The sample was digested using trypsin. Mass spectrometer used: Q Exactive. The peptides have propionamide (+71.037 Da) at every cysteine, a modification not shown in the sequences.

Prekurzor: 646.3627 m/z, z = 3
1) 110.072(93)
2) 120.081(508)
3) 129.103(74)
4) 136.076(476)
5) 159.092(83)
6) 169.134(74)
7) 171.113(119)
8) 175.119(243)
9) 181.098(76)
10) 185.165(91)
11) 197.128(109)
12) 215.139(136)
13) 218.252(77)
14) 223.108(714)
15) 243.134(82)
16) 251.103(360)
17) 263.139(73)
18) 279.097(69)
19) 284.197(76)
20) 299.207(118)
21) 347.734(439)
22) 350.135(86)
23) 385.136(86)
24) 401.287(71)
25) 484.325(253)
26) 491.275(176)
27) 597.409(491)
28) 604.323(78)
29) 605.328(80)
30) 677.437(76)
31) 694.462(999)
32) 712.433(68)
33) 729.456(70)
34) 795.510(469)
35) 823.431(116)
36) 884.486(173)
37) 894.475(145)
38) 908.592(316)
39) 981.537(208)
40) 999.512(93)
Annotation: 694.462 y6, 223.108 a2, 597.409 y5, 136.076 Imm-Y, 795.510 y7, 347.734 y6 2+, 251.103 b2, 908.592 y8, 175.119 y1, 215.139 int(LT), 171.113 int(IG), 299.207 y5 2+, 197.128 int(PV), 677.437 y6-NH3, 284.197 int(AVL), 169.134 int(PV-CO), 401.287 y3
Top candidate: SYIGMGYSAVLTPPVILR, probability 90%
Modifications: none | Molecular formula: C90H145N21O24S | Calculated monoisotopic mass: 1936.0492 Da | Precursor error: +8.8 ppm | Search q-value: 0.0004 | Measured neutral mass: 1936.066 Da | Order taken from the database: S1-Y2, I3-V10, P14-V15